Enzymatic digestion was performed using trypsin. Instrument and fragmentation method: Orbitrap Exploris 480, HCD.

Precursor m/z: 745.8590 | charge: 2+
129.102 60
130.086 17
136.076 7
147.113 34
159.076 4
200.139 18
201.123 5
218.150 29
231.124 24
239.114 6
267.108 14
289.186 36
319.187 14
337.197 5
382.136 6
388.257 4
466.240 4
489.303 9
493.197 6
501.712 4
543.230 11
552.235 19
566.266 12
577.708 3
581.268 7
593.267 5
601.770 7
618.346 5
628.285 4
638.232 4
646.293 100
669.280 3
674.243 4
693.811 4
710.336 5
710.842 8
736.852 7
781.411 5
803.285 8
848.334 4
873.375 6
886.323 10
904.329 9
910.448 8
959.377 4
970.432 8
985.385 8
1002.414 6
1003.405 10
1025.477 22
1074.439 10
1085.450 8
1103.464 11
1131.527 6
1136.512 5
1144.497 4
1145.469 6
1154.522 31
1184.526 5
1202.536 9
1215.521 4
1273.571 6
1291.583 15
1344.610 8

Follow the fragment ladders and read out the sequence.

Since the precursor at m/z 745.8590 has charge 2+, its neutral mass is 1489.703 Da.

y series, read from the C-terminus, beginning at water plus a proton (19.018):
y1 147.113: +128.095 = K
y2 218.150: +71.037 = A
y3 289.186: +71.036 = A
y4 388.257: +99.071 = V
y5 489.303: +101.046 = T
y6 618.346: +129.043 = E
y7 781.411: +163.065 = Y
y8 910.448: +129.037 = E
y9 1025.477: +115.029 = D
y10 1154.522: +129.045 = E
y11 1291.583: +137.061 = H
Whole peptide (MH+) minus the last y ion: 199.13 = a gap (could be A + K, in either order)

b ladder as read from the N-terminus, with a proton (1.007) as the base:
b2 200.139: +199.132 = a gap (could be A + K, in either order)
b3 337.197: +137.058 = H
b4 466.240: +129.043 = E
b5 581.268: +115.028 = D
b7 873.375: +292.107 = a gap (could be E + Y, in either order)
b8 1002.414: +129.039 = E
b9 1103.464: +101.050 = T
b10 1202.536: +99.072 = V
b11 1273.571: +71.035 = A
b12 1344.610: +71.039 = A
MH+ - H2O - last b ion: 128.09 = K

The steps fix [199.132]HEDEYETVAAK, where a mass stands for residues that they leave open.

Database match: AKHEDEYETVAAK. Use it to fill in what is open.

199.132 Da is AK, whose residues add up to 199.132.
Total: 1489.705 Da calculated, 1489.703 Da from the precursor.

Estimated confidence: 99%
Fragment assignments:
147.113 → y(1)
218.150 → y(2)
289.186 → y(3)
388.257 → y(4)
489.303 → y(5)
618.346 → y(6)
781.411 → y(7)
910.448 → y(8)
1025.477 → y(9)
1154.522 → y(10)
1291.583 → y(11)
646.293 → y(11)++
710.336 → y(12)++
200.139 → b(2)
337.197 → b(3)
466.240 → b(4)
581.268 → b(5)
873.375 → b(7)
1002.414 → b(8)
501.712 → b(8)++
1103.464 → b(9)
552.235 → b(9)++
1202.536 → b(10)
601.770 → b(10)++
1273.571 → b(11)
1344.610 → b(12)
129.102 → y(1)-H2O
130.086 → y(1)-NH3
201.123 → y(2)-NH3
1136.512 → y(10)-H2O
319.187 → b(3)-H2O
985.385 → b(8)-NH3
493.197 → b(8)-NH3++
1085.450 → b(9)-H2O
543.230 → b(9)-H2O++
1184.526 → b(10)-H2O
628.285 → b(11)-H2O++
736.852 → parent-H2O++
239.114 → internal HE-CO
267.108 → internal HE
382.136 → internal HED
136.076 → Imm-Y
710.842 → y(12)++ iso1